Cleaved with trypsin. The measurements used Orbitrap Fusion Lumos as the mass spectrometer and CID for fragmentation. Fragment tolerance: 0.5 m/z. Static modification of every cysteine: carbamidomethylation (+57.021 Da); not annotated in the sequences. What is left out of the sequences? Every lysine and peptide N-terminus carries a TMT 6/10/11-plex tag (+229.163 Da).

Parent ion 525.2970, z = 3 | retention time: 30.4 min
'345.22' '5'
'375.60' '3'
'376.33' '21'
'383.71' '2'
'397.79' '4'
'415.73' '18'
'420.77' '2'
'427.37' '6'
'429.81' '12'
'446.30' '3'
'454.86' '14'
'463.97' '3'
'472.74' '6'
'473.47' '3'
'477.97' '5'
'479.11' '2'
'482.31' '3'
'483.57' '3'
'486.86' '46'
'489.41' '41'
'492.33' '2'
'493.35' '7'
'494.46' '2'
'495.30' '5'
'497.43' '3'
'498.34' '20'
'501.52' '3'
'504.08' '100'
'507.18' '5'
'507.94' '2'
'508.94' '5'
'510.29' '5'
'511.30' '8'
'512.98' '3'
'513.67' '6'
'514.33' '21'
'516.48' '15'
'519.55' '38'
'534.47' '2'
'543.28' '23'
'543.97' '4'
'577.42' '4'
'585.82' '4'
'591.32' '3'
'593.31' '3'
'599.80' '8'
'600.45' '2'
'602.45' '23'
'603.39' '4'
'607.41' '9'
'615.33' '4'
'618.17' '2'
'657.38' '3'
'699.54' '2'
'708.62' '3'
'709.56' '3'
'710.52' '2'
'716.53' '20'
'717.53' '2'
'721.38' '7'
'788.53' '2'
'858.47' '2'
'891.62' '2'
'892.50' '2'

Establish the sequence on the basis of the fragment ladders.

Precursor m/z = 525.2970, charge = 3+, neutral mass = 1572.869 Da.

y series, C-terminal residue first, counted from water plus a proton (19.018):
y1 376.33: +357.31 = K(+229.16)
y2 489.41: +113.08 = L/I
y3 602.45: +113.04 = L/I
y4 716.53: +114.08 = N
Remainder from the last y ion to MH+: 857.35 = an unresolved gap

The b series goes from the N-terminus, and its starting value is a proton (1.007):
b1 345.22: +344.21 = D with the terminal +229.16
b2 446.30: +101.08 = T
b3 593.31: +147.01 = a mass that would fit F, or M(+15.99)
b4 721.38: +128.07 = Q
b5 858.47: +137.09 = H

Partial sequence: DT[147.01]QHNLLK. Read L as L or I.

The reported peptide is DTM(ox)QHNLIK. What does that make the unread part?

M(ox) weighs 147.035, for the gap of 147.01.
Total: 1572.870 Da calculated, 1572.869 Da from the precursor.

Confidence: confident
Fragment assignments:
* 345.22 = b1
* 376.33 = y1
* 429.81 = b5 2+
* 446.30 = b2
* 486.86 = b6 2+
* 489.41 = y2
* 519.55 = parent-H2O 3+
* 543.28 = b7 2+
* 593.31 = b3
* 602.45 = y3
* 603.39 = y3 isotope
* 716.53 = y4
* 717.53 = y4 isotope
* 721.38 = b4
* 858.47 = b5